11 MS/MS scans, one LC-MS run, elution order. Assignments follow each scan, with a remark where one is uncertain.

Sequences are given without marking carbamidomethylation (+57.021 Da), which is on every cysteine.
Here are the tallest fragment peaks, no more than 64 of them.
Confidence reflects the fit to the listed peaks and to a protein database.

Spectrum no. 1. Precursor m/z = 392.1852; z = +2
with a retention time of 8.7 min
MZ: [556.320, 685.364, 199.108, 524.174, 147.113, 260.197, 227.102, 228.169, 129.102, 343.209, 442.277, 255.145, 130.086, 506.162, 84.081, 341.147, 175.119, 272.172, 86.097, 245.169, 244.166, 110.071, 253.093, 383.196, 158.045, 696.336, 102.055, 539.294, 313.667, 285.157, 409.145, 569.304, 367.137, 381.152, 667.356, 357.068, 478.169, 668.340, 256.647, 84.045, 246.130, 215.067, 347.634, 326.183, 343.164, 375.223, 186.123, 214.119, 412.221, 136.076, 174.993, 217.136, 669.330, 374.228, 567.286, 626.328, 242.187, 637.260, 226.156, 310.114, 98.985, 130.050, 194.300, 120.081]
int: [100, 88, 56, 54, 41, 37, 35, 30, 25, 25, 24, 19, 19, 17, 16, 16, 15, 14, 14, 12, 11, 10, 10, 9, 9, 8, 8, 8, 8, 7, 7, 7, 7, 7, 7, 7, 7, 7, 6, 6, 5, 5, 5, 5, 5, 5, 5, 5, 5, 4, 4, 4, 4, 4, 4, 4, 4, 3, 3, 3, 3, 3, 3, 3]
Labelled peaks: none made
Likeliest peptide: unidentified
Precursor neutral mass: 782.356 Da
A peptide near this m/z would explain some peaks: PENVAPR [z=2] - y1 175.119, b2 227.102, y2 272.172, b3 341.147, y3 343.209, y4 442.277, y5 556.320, y6 685.364

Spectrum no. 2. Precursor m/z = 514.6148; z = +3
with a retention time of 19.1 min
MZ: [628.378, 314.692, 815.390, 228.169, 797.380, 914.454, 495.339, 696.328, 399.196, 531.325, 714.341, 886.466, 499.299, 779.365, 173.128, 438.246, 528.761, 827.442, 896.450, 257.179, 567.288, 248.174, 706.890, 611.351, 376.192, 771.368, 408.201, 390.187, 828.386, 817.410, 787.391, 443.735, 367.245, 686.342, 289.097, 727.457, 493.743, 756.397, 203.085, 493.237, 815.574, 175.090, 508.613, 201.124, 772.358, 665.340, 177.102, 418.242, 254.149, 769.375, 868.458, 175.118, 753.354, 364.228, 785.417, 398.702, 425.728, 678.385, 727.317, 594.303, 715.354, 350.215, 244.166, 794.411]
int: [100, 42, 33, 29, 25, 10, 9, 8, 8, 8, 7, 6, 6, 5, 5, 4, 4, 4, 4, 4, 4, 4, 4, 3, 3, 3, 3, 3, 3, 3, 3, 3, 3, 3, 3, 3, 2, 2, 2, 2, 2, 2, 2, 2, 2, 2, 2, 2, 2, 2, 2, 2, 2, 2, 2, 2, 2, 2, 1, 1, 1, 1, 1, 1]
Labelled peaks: none made
Likeliest peptide: unknown
Precursor neutral mass: 1540.823 Da

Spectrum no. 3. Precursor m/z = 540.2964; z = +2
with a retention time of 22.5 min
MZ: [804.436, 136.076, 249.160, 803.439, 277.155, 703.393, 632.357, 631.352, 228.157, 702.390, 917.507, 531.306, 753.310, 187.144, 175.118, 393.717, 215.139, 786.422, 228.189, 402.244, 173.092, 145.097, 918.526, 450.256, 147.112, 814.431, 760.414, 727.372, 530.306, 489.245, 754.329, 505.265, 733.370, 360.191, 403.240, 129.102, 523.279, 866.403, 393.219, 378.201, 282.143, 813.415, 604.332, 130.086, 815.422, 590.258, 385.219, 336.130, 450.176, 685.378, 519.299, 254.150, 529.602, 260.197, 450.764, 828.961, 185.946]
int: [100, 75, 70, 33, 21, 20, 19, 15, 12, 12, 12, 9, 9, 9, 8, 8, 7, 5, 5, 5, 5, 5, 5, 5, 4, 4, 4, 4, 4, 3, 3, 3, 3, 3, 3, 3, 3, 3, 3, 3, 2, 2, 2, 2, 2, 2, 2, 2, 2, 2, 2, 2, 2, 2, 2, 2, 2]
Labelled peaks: none made
Likeliest peptide: no peptide assigned
Precursor neutral mass: 1078.578 Da

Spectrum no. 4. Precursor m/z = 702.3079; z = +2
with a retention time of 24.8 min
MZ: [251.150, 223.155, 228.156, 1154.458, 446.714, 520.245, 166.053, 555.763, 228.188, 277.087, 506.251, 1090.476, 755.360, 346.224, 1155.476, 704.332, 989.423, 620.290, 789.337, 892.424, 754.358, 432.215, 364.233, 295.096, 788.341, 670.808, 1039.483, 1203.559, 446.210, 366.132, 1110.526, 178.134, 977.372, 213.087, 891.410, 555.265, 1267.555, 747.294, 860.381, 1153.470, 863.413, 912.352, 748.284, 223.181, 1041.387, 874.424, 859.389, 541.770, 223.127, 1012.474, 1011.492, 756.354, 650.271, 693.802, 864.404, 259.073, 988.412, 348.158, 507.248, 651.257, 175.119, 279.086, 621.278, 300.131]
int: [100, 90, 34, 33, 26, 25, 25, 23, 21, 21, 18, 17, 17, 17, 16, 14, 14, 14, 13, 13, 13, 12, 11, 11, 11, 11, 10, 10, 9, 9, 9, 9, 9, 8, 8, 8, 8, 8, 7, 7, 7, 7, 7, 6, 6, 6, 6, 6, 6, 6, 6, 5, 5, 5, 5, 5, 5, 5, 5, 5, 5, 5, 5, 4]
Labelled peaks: none made
Likeliest peptide: not identified
Precursor neutral mass: 1402.601 Da

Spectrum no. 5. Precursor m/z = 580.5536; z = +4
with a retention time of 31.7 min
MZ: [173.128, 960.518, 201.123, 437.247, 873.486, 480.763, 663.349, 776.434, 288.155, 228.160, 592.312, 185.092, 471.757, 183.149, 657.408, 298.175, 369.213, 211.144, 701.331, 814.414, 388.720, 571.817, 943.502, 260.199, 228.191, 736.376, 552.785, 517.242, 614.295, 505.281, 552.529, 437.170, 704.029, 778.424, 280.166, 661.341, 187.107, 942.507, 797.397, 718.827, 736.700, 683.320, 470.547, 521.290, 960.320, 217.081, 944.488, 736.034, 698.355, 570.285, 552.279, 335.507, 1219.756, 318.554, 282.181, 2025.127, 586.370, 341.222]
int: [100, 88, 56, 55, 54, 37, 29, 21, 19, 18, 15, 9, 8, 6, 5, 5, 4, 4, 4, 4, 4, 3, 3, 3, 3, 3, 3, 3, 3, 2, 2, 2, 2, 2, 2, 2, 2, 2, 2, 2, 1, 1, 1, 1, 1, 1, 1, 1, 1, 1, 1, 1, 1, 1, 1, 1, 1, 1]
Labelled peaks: none made
Likeliest peptide: unassigned
Precursor neutral mass: 2318.185 Da
A peptide near this m/z would explain some peaks: TVSPLASNMLK [z=2] - b2 201.123, y2 260.199, b3 288.155, y4 505.281, y5 592.312, y6 663.349, y7 776.434, y8 873.486, y9 960.518

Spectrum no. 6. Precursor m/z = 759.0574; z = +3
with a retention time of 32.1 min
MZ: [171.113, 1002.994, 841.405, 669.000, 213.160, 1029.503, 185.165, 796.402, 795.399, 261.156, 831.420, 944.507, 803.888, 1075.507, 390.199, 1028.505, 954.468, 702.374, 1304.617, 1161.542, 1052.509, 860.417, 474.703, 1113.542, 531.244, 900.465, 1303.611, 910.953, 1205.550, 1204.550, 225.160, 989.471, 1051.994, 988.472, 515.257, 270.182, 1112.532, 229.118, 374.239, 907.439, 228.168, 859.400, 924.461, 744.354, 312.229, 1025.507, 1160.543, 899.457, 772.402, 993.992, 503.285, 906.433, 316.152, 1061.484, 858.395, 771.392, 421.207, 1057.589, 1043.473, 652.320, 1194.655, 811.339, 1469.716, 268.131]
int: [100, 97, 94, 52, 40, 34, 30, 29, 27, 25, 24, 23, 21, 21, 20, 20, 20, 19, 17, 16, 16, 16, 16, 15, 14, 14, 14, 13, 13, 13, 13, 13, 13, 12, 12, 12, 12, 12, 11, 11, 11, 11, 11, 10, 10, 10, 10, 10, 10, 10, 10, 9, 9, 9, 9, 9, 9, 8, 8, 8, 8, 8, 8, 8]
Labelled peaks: none made
Likeliest peptide: unidentified
Precursor neutral mass: 2274.150 Da

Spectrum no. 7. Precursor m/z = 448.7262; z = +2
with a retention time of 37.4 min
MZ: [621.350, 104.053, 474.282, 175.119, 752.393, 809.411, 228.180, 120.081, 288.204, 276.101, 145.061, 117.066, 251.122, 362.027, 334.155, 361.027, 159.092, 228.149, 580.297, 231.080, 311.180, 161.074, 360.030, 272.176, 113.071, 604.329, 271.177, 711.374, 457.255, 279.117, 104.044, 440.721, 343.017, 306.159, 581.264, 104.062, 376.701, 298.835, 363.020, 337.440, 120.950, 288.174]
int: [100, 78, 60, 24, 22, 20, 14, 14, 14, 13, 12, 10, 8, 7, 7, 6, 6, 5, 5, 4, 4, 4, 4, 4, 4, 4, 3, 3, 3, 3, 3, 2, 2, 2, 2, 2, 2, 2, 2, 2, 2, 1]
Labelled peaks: none made
Likeliest peptide: unidentified
Precursor neutral mass: 895.438 Da

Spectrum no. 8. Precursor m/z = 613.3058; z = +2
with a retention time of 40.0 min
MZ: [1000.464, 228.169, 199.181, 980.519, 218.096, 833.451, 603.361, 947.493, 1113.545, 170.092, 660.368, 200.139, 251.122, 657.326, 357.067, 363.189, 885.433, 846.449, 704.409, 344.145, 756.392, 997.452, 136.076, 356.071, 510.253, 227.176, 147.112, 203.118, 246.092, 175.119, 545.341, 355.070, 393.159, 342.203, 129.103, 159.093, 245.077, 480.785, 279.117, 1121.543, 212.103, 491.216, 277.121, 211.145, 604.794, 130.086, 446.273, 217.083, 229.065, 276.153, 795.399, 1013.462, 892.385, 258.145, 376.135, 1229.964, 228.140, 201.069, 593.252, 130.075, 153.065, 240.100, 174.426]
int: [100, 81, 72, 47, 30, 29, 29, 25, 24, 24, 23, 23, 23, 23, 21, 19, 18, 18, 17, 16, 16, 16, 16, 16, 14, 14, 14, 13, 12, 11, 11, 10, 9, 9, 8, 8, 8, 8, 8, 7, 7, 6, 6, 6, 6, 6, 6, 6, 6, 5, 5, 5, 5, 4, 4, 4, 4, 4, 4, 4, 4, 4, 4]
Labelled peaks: none made
Likeliest peptide: not identified
Precursor neutral mass: 1224.597 Da
A peptide near this m/z would explain some peaks: LLDEVFFSEK [z=2] - y1 147.112, b2 227.176, y2 276.153, b3 342.203, y3 363.189, y4 510.253, y5 657.326, y6 756.392, y7 885.433, y8 1000.464, y9 1113.545

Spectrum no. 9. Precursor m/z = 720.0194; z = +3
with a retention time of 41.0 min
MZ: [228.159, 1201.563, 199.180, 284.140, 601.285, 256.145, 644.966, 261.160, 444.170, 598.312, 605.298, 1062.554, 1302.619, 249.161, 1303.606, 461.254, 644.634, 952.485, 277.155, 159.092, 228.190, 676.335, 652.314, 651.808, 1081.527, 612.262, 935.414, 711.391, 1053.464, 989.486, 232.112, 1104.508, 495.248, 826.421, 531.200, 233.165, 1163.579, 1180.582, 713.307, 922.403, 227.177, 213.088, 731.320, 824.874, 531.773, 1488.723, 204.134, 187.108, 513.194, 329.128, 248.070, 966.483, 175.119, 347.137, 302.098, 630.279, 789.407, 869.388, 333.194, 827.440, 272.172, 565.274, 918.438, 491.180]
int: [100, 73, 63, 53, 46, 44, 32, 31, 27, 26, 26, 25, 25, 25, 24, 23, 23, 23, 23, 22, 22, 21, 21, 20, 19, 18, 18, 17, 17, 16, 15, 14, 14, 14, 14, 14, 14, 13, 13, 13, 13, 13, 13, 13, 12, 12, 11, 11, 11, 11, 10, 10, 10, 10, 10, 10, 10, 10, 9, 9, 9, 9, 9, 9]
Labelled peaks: none made
Likeliest peptide: unassigned
Precursor neutral mass: 2157.036 Da

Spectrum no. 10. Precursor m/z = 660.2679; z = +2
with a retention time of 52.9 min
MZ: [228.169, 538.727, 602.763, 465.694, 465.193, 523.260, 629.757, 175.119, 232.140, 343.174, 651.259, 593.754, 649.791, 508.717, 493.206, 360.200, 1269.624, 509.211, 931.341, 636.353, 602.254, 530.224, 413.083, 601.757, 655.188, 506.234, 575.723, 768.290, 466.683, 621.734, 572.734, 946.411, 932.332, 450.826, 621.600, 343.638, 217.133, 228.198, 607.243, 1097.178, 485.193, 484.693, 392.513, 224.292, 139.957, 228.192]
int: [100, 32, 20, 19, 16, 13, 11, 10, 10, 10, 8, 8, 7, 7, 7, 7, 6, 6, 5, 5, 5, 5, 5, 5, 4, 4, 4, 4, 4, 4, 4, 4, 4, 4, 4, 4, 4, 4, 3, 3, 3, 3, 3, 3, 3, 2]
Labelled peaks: none made
Likeliest peptide: no reliable match
Precursor neutral mass: 1318.521 Da

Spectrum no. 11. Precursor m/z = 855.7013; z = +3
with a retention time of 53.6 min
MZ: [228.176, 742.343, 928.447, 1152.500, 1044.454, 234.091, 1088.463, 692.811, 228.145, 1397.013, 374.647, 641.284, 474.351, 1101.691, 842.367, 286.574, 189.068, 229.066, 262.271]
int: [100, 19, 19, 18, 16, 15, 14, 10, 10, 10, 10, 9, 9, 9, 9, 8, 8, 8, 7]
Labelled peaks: none made
Likeliest peptide: unidentified
Precursor neutral mass: 2564.082 Da

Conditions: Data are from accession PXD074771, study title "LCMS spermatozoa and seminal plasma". The analysed material came from Equus caballus. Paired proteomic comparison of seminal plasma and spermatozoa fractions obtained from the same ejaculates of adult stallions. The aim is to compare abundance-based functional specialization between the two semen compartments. Recorded for this sample: material: spermatozoa (semen pellet). Peptides were produced with trypsin as the protease. The instrument in this experiment was Q Exactive HF; ions were fragmented by HCD.